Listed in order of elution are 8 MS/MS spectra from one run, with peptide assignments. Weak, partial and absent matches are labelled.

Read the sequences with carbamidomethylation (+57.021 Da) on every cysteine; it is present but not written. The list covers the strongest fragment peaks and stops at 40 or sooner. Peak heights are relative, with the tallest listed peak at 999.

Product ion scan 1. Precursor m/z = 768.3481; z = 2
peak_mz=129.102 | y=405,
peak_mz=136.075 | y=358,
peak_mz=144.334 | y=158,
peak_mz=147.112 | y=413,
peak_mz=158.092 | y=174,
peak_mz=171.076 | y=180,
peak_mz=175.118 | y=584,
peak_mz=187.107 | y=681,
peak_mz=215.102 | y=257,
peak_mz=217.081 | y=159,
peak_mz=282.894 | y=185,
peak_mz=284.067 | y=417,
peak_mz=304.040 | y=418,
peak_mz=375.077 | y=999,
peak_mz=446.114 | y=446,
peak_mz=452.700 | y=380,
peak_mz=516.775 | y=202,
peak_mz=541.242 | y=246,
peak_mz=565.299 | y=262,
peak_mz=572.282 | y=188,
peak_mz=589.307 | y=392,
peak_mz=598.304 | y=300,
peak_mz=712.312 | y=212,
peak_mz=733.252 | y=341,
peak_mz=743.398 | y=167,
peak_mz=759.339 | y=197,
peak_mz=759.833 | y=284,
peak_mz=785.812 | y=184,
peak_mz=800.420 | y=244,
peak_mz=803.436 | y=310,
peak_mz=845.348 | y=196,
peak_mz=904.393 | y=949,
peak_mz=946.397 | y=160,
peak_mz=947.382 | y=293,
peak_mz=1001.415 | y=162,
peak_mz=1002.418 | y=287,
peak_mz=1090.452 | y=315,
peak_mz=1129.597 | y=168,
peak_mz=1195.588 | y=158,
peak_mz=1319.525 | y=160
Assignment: CGERDDTLPPGYR 90%
Monoisotopic mass: 1534.6834 Da
Mass error: -1.2 ppm
Explained intensity: 25%
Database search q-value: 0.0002
From protein: Calpastatin (cast, A0A671UB59)
Protein's organism: Sparus aurata
Order not shown by the fragments: C1-D6, T7-L8, P9-Y12
Assigned peaks: immonium Y = 136.075, y1-NH3 = 158.092, y1 = 175.118, y5-NH3 = 572.282, y5 = 589.307, b6 = 733.252, p-H2O²⁺ = 759.339, p-NH3²⁺ = 759.833, y7 = 803.436, b8 = 947.382

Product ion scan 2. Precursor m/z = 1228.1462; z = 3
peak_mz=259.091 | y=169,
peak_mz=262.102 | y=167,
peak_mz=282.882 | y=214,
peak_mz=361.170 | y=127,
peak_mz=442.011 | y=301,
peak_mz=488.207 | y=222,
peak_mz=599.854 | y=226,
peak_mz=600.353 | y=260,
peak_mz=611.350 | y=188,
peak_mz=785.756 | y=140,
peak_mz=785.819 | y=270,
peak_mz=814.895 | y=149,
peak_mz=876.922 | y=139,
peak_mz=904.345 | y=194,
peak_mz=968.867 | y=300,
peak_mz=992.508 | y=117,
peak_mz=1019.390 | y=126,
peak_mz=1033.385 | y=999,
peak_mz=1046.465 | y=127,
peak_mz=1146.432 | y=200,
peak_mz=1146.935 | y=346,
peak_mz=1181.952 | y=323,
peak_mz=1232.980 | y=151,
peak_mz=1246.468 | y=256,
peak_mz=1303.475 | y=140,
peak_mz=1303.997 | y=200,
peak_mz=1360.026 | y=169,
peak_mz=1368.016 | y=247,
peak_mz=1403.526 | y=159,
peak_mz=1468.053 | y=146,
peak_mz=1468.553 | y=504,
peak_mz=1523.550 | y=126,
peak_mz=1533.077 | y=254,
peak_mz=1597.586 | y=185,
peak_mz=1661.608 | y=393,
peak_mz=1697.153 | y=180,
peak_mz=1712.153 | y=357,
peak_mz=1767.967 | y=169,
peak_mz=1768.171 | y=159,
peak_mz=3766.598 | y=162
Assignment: SREDEEEEEEERMEEEPEAENEAEEEEVEN 90%
Monoisotopic mass: 3681.4028 Da
Mass error: +3.8 ppm
Explained intensity: 47%
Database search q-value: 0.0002
From protein: DNA polymerase epsilon subunit 3 (pole3, A0A671X0M9)
Protein's organism: Sparus aurata
Order not shown by the fragments: S1-D4, E5-E14, P17-E18, N21-E22, E29-N30
Assigned peaks: internal-EE = 259.091, y2 = 262.102, y3 = 361.170, b4 = 488.207, b14²⁺ = 904.345, b15²⁺ = 968.867, b16²⁺ = 1033.385, b18²⁺ = 1146.432, b18²⁺ 13C = 1146.935, b19²⁺ = 1181.952, b20²⁺ = 1246.468, y11-NH3 = 1303.475, b22²⁺ = 1368.016, b23²⁺ = 1403.526, b24²⁺ = 1468.053, b27²⁺ = 1661.608

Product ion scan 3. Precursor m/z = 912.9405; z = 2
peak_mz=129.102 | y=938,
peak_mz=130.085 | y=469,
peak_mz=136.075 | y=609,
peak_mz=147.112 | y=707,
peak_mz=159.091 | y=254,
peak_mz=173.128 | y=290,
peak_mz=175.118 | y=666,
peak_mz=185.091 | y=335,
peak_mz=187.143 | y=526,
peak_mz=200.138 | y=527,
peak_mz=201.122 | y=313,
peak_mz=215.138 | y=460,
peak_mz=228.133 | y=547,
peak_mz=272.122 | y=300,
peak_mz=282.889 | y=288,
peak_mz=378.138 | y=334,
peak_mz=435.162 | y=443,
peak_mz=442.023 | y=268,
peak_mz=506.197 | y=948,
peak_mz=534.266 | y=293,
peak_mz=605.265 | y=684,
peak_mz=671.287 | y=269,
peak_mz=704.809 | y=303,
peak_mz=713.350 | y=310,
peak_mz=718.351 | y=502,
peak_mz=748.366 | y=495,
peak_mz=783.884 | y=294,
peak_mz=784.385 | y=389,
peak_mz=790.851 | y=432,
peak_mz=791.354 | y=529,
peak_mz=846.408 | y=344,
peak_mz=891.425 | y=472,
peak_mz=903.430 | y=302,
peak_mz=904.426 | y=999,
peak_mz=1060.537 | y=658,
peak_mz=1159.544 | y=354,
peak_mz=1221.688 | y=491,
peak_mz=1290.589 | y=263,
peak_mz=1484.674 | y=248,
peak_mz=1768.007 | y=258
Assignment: NILGHMQQGGAPSPFDR 99%
Monoisotopic mass: 1823.8737 Da
Mass error: -4.0 ppm
Explained intensity: 28%
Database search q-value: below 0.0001
From protein: ATP-dependent 6-phosphofructokinase (PFKP, A0A671Z1C6)
Protein's organism: Sparus aurata
Order not shown by the fragments: N1-I2, G4-H5, G10-A11, P12-S13, P14-D16
Assigned peaks: y1 = 175.118, a2 = 200.138, b2 = 228.133, y4 = 534.266, y6 = 718.351, y8 = 846.408, y9 = 903.430, p-NH3²⁺ = 904.426, y11 = 1159.544, y12 = 1290.589, y14 = 1484.674

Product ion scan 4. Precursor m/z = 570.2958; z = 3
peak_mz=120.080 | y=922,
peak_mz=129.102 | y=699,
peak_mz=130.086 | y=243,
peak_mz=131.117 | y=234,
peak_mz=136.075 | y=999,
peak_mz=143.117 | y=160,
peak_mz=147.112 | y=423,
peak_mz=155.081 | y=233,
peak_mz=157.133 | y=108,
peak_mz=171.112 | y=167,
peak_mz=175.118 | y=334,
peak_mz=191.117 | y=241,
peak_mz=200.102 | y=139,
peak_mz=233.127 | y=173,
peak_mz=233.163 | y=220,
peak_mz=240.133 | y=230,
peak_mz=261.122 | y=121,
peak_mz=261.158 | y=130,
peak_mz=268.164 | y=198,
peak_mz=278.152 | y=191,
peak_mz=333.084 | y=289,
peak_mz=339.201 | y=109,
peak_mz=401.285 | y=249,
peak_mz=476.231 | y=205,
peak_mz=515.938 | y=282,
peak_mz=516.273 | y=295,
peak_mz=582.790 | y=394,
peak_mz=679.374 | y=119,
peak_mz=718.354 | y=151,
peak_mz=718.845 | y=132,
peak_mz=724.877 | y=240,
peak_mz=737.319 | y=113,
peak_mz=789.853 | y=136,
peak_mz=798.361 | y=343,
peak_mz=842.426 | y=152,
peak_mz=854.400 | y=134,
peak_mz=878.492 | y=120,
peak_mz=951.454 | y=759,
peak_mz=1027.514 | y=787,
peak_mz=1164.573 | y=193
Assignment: YPGLAQKPGGSDFLMK 90%
Monoisotopic mass: 1707.8654 Da
Mass error: +0.1 ppm
Explained intensity: 53%
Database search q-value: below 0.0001
From protein: Alpha-endosulfine (ENSA, A0A671VI37)
Protein's organism: Sparus aurata
Order not shown by the fragments: G3-K7, G9-L14
Assigned peaks: immonium F = 120.080, y1-H2O = 129.102, y1-NH3 = 130.086, immonium Y = 136.075, y1 = 147.112, a2 = 233.127, b2 = 261.122, internal-PGL = 268.164, y2 = 278.152, internal-PGLA = 339.201, y9²⁺ = 476.231, y15³⁺ = 515.938, y15³⁺ 13C = 516.273, y14²⁺ = 724.877, y8 = 854.400, y9 = 951.454
Probably co-isolated: ICGDVHGQYYDLLR, charge 3, m/z 570.28; its peaks: y1 = 175.118, y3 = 401.285, y5 = 679.374, y8 = 1027.514, y9 = 1164.573

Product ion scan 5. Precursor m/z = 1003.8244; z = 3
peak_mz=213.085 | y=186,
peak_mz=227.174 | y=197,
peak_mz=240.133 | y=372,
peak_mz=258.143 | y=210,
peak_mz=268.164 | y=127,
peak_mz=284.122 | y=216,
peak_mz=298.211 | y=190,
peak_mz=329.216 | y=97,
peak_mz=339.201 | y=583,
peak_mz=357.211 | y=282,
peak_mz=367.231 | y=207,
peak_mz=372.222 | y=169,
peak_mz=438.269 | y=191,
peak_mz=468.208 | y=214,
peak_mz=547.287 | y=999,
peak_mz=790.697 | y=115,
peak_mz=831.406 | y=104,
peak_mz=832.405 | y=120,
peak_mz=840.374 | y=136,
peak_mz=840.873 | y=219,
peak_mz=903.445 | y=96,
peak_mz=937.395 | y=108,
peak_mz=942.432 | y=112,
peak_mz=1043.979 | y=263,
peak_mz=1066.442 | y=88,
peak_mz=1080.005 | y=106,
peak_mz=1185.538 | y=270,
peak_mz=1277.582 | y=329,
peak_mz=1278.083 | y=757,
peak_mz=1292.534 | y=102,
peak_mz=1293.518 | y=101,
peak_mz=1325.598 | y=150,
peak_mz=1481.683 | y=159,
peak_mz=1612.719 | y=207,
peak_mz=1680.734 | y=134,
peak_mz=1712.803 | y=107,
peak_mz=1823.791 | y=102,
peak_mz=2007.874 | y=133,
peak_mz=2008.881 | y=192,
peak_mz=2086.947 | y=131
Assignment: VVVSAPSPDAPMFVMGVNEEKYDPATMK 90%
Monoisotopic mass: 3008.4334 Da
Mass error: +6.0 ppm
Explained intensity: 60%
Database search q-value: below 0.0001
From protein: Glyceraldehyde-3-phosphate dehydrogenase (GAPDHS, A0A671WFH9)
Protein's organism: Sparus aurata
Order not shown by the fragments: S4-A5, P6-S7, P8-A10, P11-V14, G16-V17, N18-D23, P24-K28
Assigned peaks: internal-VSA-H2O = 240.133, internal-VSA = 258.143, internal-PDA = 284.122, b3 = 298.211, internal-VVSA = 357.211, b4-H2O = 367.231, b5-H2O = 438.269, internal-PSPDA = 468.208, y5 = 547.287, y18²⁺ = 1043.979, y21²⁺ = 1185.538, y23²⁺ = 1277.582, y23²⁺ 13C = 1278.083, y11 = 1325.598, y13 = 1481.683, y14 = 1612.719, y18 = 2086.947

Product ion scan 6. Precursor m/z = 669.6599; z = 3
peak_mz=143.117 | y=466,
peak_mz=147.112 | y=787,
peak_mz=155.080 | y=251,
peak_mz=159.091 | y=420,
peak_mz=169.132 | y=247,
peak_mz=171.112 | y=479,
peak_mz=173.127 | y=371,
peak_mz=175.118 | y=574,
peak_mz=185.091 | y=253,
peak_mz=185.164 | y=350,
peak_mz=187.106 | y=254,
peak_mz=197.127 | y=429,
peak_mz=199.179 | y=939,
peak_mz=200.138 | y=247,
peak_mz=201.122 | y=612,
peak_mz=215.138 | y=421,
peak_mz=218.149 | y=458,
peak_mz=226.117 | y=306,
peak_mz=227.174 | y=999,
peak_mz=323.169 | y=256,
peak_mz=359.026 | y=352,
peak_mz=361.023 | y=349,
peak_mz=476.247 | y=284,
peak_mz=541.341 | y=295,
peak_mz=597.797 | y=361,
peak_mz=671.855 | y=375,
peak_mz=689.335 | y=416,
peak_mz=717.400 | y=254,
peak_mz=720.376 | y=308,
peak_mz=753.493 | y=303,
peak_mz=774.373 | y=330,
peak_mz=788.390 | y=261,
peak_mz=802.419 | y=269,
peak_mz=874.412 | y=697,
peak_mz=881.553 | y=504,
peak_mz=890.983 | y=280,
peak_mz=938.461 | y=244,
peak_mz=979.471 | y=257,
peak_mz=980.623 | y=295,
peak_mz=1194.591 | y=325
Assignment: MKGDYYRYLAEVAGGDAK 90%
Monoisotopic mass: 2005.9568 Da
Mass error: +0.6 ppm
Explained intensity: 21%
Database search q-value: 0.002
From protein: 14-3-3 domain-containing protein (ywhaq, A0A671YPV9)
Protein's organism: Sparus aurata
Order not shown by the fragments: G3-D4, Y5-D16
Assigned peaks: y1 = 147.112, y2-H2O = 200.138, y2-NH3 = 201.122, y2 = 218.149, y14²⁺ = 788.390, y16²⁺ = 874.412, y17²⁺ = 938.461

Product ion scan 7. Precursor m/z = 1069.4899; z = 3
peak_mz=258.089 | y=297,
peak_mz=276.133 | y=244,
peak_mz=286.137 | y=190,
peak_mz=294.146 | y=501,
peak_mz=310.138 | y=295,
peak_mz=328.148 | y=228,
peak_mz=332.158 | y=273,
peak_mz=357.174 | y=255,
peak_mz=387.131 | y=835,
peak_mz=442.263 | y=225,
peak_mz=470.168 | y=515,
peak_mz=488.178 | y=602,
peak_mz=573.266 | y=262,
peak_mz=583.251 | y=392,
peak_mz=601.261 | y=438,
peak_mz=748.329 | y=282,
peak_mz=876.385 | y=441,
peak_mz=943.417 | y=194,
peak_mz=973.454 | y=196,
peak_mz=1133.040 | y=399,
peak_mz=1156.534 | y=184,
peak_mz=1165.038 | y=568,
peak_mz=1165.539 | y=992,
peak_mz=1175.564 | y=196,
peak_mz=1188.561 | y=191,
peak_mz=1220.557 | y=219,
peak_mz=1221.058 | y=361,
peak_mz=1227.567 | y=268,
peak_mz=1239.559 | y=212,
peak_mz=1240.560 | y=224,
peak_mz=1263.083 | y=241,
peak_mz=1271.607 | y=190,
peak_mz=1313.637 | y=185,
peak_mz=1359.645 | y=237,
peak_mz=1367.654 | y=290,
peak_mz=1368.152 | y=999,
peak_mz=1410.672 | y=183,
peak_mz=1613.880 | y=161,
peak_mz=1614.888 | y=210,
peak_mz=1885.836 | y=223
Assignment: CPETVFQPSFIGM[Oxidation]ESAGIHETTYNSIM[Oxidation]K 60%
Assigned peaks: b2 = 258.089, y2-H2O = 276.133, y2 = 294.146, internal-PET-H2O = 310.138, internal-PET = 328.148, internal-PSF = 332.158, b3 = 387.131, b4-H2O = 470.168, b4 = 488.178, y8 = 973.454, y10-CH4SO = 1175.564, y10 = 1239.559, y10 13C = 1240.560

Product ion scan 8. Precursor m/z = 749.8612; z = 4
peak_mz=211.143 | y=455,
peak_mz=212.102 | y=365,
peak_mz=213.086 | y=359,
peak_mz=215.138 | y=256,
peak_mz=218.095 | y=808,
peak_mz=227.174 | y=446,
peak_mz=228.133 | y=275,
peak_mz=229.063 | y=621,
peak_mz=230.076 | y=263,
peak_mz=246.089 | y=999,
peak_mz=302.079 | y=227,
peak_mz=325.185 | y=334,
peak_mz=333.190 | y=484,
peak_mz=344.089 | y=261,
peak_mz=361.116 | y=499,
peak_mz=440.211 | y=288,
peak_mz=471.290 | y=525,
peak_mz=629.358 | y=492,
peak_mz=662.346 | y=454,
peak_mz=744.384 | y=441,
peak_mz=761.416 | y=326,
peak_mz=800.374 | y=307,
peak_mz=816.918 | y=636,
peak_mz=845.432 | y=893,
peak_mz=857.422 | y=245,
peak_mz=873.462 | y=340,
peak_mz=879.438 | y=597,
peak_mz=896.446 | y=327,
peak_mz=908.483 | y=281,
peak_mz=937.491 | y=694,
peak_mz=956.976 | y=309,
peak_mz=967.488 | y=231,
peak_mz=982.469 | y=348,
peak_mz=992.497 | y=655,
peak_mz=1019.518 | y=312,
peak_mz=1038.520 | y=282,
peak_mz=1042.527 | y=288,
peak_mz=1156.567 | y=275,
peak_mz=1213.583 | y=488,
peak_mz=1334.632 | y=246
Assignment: NMDPLNDNVASLLHQSSDHFVSELWK 90%
Monoisotopic mass: 2995.4134 Da
Mass error: +0.8 ppm
Explained intensity: 62%
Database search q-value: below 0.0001
From protein: Myosin-10-like (myh14, A0A671X9Y8)
Protein's organism: Sparus aurata
Order not shown by the fragments: N1-M2, P4-L5, D7-V9, S11-L13, H14-Q15, S16-H19, S22-L24, W25-K26
Assigned peaks: internal-PL = 211.143, internal-DP = 213.086, a2 = 218.095, internal-LL = 227.174, internal-LN = 228.133, b2-NH3 = 229.063, internal-ND = 230.076, b2 = 246.089, internal-PLN = 325.185, y2 = 333.190, b3-NH3 = 344.089, b3 = 361.116, internal-DPLN = 440.211, y5 = 662.346, y6-NH3 = 744.384, y6 = 761.416, y13²⁺ = 800.374, y23³⁺ = 879.438, y7 = 908.483, y16²⁺ = 956.976, y17²⁺ = 992.497, y20²⁺ = 1156.567, y21²⁺ = 1213.583, y11 = 1334.632

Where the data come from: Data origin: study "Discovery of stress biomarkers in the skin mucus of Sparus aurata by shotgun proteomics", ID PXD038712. The sample comes from Sparus aurata. Skin mucus diluted, solubilised with DTT/EDTA buffer, cleaned up with a 2D clean-up kit, SP3 preparation, trypsin/LysC digestion; nanoLC C18 (50 cm) on Q Exactive, positive DDA top-10 HCD. Experimental condition: material: skin mucus; treatment: hypoxia. Proteolysis: trypsin. Instrument for these spectra: Q Exactive.